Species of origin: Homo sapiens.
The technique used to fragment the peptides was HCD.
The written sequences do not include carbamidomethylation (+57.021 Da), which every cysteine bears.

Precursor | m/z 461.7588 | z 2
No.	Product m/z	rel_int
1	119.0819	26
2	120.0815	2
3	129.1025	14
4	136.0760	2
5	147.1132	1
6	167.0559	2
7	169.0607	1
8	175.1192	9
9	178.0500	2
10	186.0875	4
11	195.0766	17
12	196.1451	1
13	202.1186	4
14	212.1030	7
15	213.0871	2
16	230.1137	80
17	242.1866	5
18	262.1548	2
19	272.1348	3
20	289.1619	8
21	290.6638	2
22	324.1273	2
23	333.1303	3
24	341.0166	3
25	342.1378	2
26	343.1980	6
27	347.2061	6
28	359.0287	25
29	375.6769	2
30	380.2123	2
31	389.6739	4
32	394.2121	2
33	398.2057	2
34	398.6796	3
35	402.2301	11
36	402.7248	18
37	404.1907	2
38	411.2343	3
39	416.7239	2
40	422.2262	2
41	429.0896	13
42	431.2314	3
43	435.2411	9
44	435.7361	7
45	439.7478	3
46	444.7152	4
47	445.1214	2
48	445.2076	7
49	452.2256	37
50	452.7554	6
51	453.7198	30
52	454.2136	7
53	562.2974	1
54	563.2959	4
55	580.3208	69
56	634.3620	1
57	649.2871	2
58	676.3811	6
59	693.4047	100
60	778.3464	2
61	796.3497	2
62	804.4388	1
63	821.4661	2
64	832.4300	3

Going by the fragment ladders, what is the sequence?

The neutral mass is 921.503 Da for the 2+ precursor at m/z 461.7588.

Series: y; read from: C-terminus; start: water plus a proton (19.018):
y1 175.1192: +156.1014 = R
y2 289.1619: +114.0427 = N
y3 452.2256: +163.0637 = Y
y4 580.3208: +128.0952 = K
y5 693.4047: +113.0839 = L/I
y6 821.4661: +128.0614 = Q
Difference between MH+ and the last y ion: 101.04 = T

b ladder as read from the N-terminus, with a proton (1.007) as the base:
b2 230.1137: +229.1064 = possibly Q + T (order not shown)
b3 343.1980: +113.0843 = L/I
b5 634.3620: +291.1640 = possibly K + Y (order not shown)
Taking water and the last b ion from MH+ leaves 270.14 = possibly N + R (order not shown)

For the matched peptide, TQIKYNR, the calculated mass is 921.503 Da. The masses do not tell L from I, so that choice is not read from the ladders.

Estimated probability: 99%
Matched peaks: imm Y = 136.08 | y1 = 175.12 | a2 = 202.12 | b2-H2O = 212.10 | b2-NH3 = 213.09 | b2 = 230.11 | internal-IK = 242.19 | y2-NH3 = 272.13 | y2 = 289.16 | y4(2+) = 290.66 | b3 = 343.20 | y5(2+) = 347.21 | y6-NH3(2+) = 402.72 | y6(2+) = 411.23 | y3 = 452.23 | prec-H2O(2+) = 452.76 | y4-NH3 = 563.30 | y4 = 580.32 | b5 = 634.36 | y5-NH3 = 676.38 | y5 = 693.40 | y6-NH3 = 804.44 | y6 = 821.47